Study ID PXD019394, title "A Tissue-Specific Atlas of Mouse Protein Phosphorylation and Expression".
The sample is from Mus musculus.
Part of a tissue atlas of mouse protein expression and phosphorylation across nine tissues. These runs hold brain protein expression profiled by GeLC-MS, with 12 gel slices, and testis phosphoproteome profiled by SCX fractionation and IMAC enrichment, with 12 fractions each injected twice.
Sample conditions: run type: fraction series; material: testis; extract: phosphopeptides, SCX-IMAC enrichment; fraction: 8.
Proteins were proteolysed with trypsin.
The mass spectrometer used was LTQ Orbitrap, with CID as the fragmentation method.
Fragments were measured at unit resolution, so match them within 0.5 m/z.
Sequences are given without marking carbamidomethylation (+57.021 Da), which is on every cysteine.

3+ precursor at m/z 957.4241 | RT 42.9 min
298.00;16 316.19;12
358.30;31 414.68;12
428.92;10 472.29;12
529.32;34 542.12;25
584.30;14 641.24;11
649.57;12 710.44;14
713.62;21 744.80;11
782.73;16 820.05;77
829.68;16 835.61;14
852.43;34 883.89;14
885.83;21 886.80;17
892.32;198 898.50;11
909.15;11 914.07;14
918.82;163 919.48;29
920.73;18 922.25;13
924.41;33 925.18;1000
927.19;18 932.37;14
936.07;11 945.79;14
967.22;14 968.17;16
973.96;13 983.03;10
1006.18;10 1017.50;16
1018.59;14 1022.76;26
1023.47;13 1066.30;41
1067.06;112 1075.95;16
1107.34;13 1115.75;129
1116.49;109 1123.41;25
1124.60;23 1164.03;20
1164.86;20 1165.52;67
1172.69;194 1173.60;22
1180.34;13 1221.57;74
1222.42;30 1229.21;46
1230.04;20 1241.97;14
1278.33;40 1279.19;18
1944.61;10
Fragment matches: y(6)(2+) 358.30 | y(12)(2+) 713.62 | y(18)(2+) 1115.75 | y(21)(2+) +IIV 1278.33 | b(5) 542.12 | y(18)-H3PO4(2+) 1066.30 | y(20)-H3PO4(2+) 1172.69 | y(21)-H3PO4(2+) 1229.21 | y(21)-H3PO4(3+) 820.05 | y(15)(2+) or y(16)-H3PO4(2+) 918.82 | precursor-H3PO4(3+) 925.18
Best match: DTVIIVS[Phospho]EPS[Phospho]EDEESHDLPSVTRR [very high, 98%]
Mods: phosphorylation on S7 and phosphorylation on S10; Calculated mass: 2869.2420 Da; Share of listed intensity explained: 56%; Backbone bonds with an ion: 5 of 23; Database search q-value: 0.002; From protein: SWI/SNF-related matrix-associated actin-dependent regulator of chromatin subfamily A containing DEAD/H box 1 (Smarcad1, Q04692); Position in protein: 118-141; Protein's organism: Mus musculus; Order not fixed by the main ion series: D1-V3, S7-D12, E13-L18, P19-R24